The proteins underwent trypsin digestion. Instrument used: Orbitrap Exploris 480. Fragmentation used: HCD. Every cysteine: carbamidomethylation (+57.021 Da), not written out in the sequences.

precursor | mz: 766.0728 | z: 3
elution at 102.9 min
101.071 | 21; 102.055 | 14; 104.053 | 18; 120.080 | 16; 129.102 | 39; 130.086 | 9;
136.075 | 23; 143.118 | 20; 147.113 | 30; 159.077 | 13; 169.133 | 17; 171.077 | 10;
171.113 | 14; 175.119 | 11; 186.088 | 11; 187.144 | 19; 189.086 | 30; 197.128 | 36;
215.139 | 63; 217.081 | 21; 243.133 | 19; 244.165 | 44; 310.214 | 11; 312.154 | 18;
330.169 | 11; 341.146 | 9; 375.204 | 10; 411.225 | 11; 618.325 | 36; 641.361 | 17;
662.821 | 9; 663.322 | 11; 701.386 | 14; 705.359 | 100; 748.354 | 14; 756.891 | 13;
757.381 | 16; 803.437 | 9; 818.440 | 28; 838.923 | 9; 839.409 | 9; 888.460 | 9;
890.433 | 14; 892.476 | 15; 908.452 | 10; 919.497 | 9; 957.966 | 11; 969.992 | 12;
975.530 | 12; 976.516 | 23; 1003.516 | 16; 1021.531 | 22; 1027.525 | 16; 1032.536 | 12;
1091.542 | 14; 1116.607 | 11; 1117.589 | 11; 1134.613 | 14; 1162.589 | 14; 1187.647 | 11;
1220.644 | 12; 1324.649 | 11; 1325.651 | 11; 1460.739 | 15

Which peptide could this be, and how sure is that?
{"ELSVAEAHALIADGTISGGM(+15.99)IPK": 0.90}

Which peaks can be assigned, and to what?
[(102.06, "a1"), (104.05, "immonium M"), (129.10, "y1-H2O"), (130.09, "y1-NH3"), (143.12, "int. VA-CO"), (147.11, "y1"), (159.08, "int. GT"), (171.11, "int. VA"), (215.14, "a2"), (243.13, "b2"), (244.17, "y2"), (312.15, "b3-H2O"), (330.17, "b3"), (411.23, "b4-H2O"), (618.33, "y6"), (641.36, "y7-CH4SO"), (705.36, "y7"), (818.44, "y8"), (890.43, "b9-H2O"), (908.45, "b9"), (919.50, "y9"), (976.52, "y10"), (1003.52, "b10-H2O"), (1021.53, "b10"), (1027.53, "y21²⁺"), (1091.54, "y11"), (1116.61, "b11-H2O"), (1134.61, "b11"), (1162.59, "y12"), (1187.65, "b12-H2O"), (1460.74, "b15-H2O")]

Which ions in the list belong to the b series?
b2, b3, b9, b10 and b11.

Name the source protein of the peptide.
Acetylglutamate kinase (argB, Q1MM66, Rhizobium johnstonii), residues 231 to 253 (other genes whose proteins hold it: 1).